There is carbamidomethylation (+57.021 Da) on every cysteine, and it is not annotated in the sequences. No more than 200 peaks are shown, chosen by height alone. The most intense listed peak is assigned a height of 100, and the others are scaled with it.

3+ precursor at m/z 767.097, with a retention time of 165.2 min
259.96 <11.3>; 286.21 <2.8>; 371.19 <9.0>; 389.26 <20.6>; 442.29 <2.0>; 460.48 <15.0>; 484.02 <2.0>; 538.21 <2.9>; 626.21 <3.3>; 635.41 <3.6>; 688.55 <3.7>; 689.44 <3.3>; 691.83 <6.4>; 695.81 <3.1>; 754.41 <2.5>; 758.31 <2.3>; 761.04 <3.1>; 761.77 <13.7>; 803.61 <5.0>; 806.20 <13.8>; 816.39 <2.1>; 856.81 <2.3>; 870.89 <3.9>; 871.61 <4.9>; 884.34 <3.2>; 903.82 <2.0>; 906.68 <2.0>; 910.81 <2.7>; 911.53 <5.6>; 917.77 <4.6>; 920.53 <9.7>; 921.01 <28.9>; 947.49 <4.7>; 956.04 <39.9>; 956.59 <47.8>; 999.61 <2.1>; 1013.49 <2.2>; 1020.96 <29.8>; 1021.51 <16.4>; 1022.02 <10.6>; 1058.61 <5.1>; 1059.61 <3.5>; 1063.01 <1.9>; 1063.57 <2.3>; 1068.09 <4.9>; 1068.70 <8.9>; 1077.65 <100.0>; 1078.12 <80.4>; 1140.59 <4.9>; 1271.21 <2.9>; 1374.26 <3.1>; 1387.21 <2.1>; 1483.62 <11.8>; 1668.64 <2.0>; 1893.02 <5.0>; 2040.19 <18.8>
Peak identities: 259.96 is y2 +IK | 389.26 is y3 +E | 460.48 is y4 +A | 688.55 is y6 +EV | 816.39 is y7 +Q | 758.31 is y13++ | 1021.51 is y17++ | 371.19 is b4 | 1140.59 is b10 | 635.41 is b11++ +E | 691.83 is b12++ +I | 1483.62 is b13 +T | 806.20 is b14++ +Q | 870.89 is b15++ +E | 920.53 is b16++ +V | 956.04 is b17++ +A | 2040.19 is b18 +E | 1020.96 is b18++ | 1013.49 is y9-NH3 | 626.21 is b11-H2O++ | 911.53 is b16-H2O++ | 1893.02 is b17-H2O | 1068.09 is b19-H2O++
Best candidate: GTVIREEILEEITQEVAEIK (99%)
Mods: none
Monoisotopic mass: 2298.2319 Da
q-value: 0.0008
Protein match: Bifunctional protein FolD (folD, A0A975GM66)
Position in protein: 8-27
Organism: Desulfonema magnum
Neutral mass: 2298.269 Da

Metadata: The sample originates from Desulfonema magnum str. Montpellier. Experimental condition: material: cells; medium: butyrate; extract: whole-cell lysate, in-solution tryptic digest (shotgun). Cleaved with trypsin. Acquired on Bruker Daltonics amaZon series. The fragment scans are low resolution (about ±0.5 m/z).